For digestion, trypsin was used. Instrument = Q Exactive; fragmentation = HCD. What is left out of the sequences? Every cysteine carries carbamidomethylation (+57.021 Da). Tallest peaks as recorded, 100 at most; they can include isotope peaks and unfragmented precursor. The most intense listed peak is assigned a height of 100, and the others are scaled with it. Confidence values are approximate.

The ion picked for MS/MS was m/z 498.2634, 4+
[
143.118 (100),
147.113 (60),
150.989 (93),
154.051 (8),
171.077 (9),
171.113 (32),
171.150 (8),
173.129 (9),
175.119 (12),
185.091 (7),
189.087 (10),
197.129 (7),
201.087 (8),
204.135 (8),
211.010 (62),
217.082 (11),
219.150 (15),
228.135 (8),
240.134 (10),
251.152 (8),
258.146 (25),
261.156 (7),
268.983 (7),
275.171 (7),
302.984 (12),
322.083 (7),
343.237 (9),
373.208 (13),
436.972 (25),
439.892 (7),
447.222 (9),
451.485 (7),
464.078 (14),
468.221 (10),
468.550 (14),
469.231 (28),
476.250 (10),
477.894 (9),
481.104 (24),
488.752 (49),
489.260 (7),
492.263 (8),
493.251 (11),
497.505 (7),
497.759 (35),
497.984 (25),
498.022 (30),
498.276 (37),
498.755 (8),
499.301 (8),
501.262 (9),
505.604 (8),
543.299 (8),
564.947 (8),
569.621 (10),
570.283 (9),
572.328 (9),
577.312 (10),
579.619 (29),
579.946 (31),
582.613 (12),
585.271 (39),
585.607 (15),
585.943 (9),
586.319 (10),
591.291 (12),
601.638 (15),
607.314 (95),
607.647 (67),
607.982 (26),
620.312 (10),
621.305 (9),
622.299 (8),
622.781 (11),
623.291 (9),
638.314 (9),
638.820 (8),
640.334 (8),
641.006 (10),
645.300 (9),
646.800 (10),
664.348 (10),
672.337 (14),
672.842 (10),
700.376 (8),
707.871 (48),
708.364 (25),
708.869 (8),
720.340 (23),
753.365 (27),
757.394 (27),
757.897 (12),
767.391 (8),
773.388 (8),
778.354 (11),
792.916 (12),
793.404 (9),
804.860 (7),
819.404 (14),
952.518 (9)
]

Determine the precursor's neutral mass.
M = (m/z − 1.00728) × 4 = 1989.024 Da.

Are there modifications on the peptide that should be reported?
Nope.

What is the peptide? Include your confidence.
AVLQREHISHVENAMQK (99%)

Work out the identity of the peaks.
a2: 143.118
y15+++: 607.314
y15+++ iso1: 607.647
y1: 147.113
b2: 171.113
b13++: 757.394
y15+++ iso2: 607.982
y2-NH3: 258.146
y6: 720.340
y7: 819.404
b14++: 792.916
y5: 591.291
b13++ iso1: 757.897
b10++: 586.319
b10-H2O++: 577.312
y14+++: 569.621
y10-NH3++: 570.283
y11-H2O++: 638.314
y11-H2O++ iso1: 638.820
y16+++: 640.334
b12++: 700.376
y2: 275.171